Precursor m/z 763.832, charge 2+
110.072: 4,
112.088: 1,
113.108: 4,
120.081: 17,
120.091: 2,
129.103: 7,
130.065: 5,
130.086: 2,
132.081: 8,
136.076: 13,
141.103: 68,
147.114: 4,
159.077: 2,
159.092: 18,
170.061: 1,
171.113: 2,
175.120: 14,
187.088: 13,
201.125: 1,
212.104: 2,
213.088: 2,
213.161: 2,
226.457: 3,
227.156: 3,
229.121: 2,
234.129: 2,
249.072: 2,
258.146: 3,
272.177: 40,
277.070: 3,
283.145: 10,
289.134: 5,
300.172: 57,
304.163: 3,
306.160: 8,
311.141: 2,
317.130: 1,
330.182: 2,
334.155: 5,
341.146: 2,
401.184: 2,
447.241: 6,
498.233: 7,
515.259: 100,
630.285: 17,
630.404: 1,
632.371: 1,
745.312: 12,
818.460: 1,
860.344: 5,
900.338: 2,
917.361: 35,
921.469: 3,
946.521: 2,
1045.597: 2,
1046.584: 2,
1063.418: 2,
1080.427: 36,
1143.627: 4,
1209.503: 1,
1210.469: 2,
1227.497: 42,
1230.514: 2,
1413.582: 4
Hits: {"IWFYGDDDPNER": 0.99}
PTMs: none; Chemical formula: C69H91N17O23; Calculated monoisotopic mass: 1525.6474 Da; Explained intensity: 73%; Backbone bonds with an ion: 10 of 11; Measured neutral mass: 1525.649 Da; Residues the ladder does not order: P9-N10
Annotated peaks: 515.259 = y4, 300.172 = b2, 1227.497 = y10, 272.177 = a2, 1080.427 = y9, 917.361 = y8, 159.092 = Imm-W, 120.081 = Imm-F, 630.285 = y5, 175.120 = y1, 136.076 = Imm-Y, 745.312 = y6, 283.145 = int FY-CO, 306.160 = int WF-CO, 498.233 = y4-NH3, 447.241 = b3, 860.344 = y7, 334.155 = int WF, 1413.582 = y11, 304.163 = y2, 401.184 = y3-NH3, 900.338 = y8-NH3, 1210.469 = y10-NH3, 341.146 = int PNE, 212.104 = int PN, 213.088 = int DP, 311.141 = int FY, 112.088 = Imm-R-NH3

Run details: Enzyme: trypsin. Fragmentation used: HCD.